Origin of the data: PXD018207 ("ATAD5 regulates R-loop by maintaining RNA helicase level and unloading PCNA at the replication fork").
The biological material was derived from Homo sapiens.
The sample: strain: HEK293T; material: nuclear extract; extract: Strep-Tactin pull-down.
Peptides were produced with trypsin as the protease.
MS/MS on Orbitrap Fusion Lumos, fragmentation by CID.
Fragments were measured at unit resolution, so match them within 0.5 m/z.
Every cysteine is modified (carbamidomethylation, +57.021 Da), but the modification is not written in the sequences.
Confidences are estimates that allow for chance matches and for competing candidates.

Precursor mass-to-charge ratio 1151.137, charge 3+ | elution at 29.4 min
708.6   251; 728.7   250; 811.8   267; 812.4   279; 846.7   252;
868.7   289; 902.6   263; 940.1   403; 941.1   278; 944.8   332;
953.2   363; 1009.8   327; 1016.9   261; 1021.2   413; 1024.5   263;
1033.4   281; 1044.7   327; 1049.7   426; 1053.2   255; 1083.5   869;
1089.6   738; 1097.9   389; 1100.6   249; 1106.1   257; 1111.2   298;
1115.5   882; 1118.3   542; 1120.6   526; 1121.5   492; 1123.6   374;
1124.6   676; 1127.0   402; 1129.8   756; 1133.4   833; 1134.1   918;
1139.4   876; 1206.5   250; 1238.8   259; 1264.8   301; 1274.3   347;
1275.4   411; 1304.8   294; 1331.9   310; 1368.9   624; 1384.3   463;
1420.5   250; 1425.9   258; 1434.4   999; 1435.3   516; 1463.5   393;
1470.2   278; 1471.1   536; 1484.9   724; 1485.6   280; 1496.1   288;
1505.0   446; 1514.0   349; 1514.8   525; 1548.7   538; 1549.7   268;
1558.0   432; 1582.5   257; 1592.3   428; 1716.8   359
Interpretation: unknown